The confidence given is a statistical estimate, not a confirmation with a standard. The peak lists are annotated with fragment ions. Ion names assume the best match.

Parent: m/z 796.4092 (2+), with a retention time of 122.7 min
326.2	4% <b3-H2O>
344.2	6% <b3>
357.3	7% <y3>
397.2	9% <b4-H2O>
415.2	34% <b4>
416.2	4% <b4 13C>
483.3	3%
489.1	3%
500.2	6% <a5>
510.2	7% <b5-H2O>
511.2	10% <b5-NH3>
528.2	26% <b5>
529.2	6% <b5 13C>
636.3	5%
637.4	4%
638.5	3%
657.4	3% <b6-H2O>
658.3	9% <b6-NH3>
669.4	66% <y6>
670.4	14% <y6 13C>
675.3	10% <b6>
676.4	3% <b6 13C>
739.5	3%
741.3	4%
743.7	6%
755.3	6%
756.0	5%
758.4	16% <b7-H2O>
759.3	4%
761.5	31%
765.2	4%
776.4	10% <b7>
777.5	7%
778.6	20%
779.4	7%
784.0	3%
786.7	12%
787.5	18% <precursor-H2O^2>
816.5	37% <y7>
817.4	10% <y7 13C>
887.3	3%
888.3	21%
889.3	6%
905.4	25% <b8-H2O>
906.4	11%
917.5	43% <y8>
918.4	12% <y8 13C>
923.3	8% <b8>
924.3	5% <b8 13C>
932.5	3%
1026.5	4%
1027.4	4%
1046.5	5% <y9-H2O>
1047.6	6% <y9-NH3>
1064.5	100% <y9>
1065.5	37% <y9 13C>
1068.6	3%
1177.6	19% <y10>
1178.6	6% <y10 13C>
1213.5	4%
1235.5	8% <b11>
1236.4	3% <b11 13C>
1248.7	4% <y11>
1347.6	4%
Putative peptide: [Carbamidomethyl]-DGNAIFTFPNTPIK 50%

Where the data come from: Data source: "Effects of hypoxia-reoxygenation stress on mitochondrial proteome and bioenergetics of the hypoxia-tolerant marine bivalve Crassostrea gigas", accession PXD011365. Organism: Magallana gigas. Conditions of this sample: material: gill mitochondria; extract: phosphoprotein-enriched mitochondrial proteins. The digest was prepared with trypsin. Tandem mass spectra were obtained by CID. Fragment masses are of low resolution, good to about 0.5 m/z.